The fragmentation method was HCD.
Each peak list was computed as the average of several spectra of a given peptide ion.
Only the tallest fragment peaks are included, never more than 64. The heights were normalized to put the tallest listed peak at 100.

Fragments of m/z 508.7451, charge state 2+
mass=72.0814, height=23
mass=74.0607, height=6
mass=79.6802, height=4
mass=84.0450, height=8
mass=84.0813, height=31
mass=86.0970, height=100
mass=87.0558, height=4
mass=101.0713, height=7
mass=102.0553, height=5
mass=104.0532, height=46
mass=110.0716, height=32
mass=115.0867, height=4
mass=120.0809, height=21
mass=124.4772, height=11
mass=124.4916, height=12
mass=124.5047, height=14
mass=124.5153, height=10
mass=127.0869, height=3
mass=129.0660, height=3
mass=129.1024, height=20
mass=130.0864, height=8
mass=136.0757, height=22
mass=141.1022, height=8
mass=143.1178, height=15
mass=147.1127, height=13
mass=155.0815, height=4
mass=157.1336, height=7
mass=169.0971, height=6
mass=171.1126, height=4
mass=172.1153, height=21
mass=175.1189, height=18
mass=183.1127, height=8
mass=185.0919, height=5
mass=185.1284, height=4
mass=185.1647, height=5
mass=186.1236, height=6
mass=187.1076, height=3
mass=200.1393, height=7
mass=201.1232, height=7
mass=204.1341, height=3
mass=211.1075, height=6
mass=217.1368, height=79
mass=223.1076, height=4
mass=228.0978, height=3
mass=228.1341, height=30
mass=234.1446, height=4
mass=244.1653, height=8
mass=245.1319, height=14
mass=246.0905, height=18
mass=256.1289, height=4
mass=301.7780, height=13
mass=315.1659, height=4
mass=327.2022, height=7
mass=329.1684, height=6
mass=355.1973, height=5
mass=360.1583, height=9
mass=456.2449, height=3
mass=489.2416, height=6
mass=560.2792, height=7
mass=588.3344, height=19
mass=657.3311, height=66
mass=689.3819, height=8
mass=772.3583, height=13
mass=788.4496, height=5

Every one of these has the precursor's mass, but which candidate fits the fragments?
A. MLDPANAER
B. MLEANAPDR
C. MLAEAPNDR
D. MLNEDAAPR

Answer: A
The b and y ion matches total 8 for A, 3 for B, 3 for C and 3 for D.

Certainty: 0.99
Fragment matches: 84.0450 [Imm-E-H2O]; 86.0970 [Imm-L/I]; 87.0558 [Imm-N]; 102.0553 [Imm-E]; 104.0532 [Imm-M]; 141.1022 [int(PA-CO)]; 169.0971 [int(PA)]; 175.1189 [y1]; 217.1368 [a2]; 245.1319 [b2]; 329.1684 [y6++]; 360.1583 [b3]; 489.2416 [y4]; 560.2792 [y5]; 657.3311 [y6]; 772.3583 [y7]